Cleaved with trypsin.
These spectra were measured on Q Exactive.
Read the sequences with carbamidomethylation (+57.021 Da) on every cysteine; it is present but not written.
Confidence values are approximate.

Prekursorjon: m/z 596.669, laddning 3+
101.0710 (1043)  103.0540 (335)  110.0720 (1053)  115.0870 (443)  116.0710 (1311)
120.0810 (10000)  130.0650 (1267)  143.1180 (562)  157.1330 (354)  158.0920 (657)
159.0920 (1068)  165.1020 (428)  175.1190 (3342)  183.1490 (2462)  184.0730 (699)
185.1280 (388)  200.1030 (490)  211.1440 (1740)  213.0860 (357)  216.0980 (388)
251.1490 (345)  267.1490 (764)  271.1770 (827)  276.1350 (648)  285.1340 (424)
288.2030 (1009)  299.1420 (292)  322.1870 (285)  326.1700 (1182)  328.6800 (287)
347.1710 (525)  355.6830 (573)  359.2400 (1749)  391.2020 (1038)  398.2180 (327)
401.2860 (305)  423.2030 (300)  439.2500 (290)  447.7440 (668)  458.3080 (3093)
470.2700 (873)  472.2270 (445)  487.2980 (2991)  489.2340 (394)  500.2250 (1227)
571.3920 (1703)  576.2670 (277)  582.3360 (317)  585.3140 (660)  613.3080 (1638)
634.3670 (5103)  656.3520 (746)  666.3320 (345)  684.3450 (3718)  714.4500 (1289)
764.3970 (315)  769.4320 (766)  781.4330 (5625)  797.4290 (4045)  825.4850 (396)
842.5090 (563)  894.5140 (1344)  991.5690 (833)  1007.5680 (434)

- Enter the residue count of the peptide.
  The peptide is 15 residues long.

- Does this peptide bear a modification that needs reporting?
  None to report.

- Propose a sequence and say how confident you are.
  SQFHLALPLFFQALR
Confidence: secure, 99%
Other contenders: nothing close

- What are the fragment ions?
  {"120.0810": "F immonium", "781.4330": "y6", "634.3670": "y5", "797.4290": "b7", "684.3450": "b6", "175.1190": "y1", "487.2980": "y4", "183.1490": "int. LP-28", "359.2400": "y3", "211.1440": "int. LP", "613.3080": "b5", "894.5140": "y7", "500.2250": "b4", "110.0720": "H immonium", "101.0710": "Q immonium", "288.2030": "y2", "470.2700": "y4-17", "991.5690": "y8", "271.1770": "y2-17", "769.4320": "a7", "656.3520": "a6", "447.7440": "b8^2", "585.3140": "a5", "158.0920": "y1-17", "276.1350": "int. QF", "347.1710": "int. FQA", "200.1030": "int. QA", "472.2270": "a4", "1007.5680": "b9", "285.1340": "int. FH", "216.0980": "b2", "185.1280": "int. LA", "157.1330": "int. LA-28", "251.1490": "int. HL", "666.3320": "b6-18", "398.2180": "int. FHL", "423.2030": "int. FFQ", "439.2500": "y7-17^2", "322.1870": "int. HLA"}